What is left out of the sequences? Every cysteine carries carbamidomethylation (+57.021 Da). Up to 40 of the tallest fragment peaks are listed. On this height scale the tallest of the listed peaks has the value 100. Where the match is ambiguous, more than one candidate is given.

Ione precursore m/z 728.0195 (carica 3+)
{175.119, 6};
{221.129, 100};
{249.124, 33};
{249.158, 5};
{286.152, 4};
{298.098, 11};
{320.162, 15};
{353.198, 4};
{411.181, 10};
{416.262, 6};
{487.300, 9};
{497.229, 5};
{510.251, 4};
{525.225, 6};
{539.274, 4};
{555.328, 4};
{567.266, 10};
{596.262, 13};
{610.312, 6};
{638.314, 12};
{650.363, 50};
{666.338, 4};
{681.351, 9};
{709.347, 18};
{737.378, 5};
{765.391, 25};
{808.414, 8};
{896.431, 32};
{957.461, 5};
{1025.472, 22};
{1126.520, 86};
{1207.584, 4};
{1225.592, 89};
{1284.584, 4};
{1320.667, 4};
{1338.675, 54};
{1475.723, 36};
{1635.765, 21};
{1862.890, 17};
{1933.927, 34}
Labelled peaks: 175.119 = y1 +R, 416.262 = y3 +LQ, 487.300 = y4 +A, 650.363 = y5 +Y, 765.391 = y6 +D, 896.431 = y7 +M, 1025.472 = y8 +E, 1126.520 = y9 +T, 1225.592 = y10 +V, 1338.675 = y11 +L, 1475.723 = y12 +H, 1635.765 = y13 +C, 1862.890 = y16 +AGV, 1933.927 = y17 +A, 249.124 = b2 +TF, 320.162 = b3 +A, 957.461 = b9, 286.152 = y2-NH3, 1207.584 = y10-H2O, 1320.667 = y11-H2O, 221.129 = a2, 298.098 = internal CH, 411.181 = internal CHL, 510.251 = internal VCHL
Plausible peptides:
1. TFAAGVCHLVTEMDYALQR 0.99
PTMs: only the fixed ones; Molecular formula: C95H148N26O29S2; Precursor mass error: +0.9 ppm; Share of listed intensity explained: 85%; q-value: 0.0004; Peptide ends: one end was not made by the enzyme; Order not fixed by the main ion series: T1-F2, A4-V6, L17-Q18

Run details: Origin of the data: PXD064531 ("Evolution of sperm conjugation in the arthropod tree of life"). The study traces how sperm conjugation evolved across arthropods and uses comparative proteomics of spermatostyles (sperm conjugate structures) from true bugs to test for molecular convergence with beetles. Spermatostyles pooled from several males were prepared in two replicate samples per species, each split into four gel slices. Recorded for this sample: organism: Cuerna striata; material: spermatostyles (pooled from several males); extract: SDS-PAGE gel slice, in-gel tryptic digest; fraction: gel slice 2. The peptides come from proteins digested with trypsin. Spectrometer: Orbitrap Fusion Lumos.